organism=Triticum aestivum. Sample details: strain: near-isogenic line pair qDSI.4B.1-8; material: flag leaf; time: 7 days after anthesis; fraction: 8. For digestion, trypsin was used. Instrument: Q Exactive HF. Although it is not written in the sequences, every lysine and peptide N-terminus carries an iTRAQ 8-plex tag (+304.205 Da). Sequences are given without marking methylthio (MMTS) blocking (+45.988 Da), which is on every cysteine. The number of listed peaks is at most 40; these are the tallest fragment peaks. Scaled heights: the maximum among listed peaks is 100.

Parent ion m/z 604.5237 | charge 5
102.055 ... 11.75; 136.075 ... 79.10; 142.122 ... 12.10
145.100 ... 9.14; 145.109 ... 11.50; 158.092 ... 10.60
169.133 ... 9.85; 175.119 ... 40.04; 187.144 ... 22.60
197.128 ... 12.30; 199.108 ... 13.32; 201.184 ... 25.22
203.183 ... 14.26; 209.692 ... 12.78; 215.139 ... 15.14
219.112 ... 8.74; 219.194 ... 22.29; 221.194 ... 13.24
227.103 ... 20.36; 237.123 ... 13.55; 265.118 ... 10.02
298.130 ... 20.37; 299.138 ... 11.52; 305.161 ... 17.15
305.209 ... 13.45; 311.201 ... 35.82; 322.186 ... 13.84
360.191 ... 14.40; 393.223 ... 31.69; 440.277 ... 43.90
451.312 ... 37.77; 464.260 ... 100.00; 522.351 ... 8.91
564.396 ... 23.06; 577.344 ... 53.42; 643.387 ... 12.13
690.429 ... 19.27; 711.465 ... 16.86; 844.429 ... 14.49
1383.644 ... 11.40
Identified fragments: 102.055 (imm E); 136.075 (imm Y); 158.092 (y1-NH3); 175.119 (y1); 199.108 (TP internal); 219.112 (AF internal); 227.103 (PE internal); 237.123 (TY-CO internal); 265.118 (TY internal); 305.161 (y2-NH3); 305.209 (tag ion); 322.186 (y2); 393.223 (y3); 464.260 (y4); 577.344 (y5); 690.429 (y6)
Peptide: LTYYTPEYETKDTDILAAFR
P(correct): 90%
Lower-ranked matches: none
Modified residues: only the fixed ones | Calculated mass: 3017.5847 Da | Error: -0.9 ppm | Matched intensity: 51% | Order not shown by the fragments: L1-D14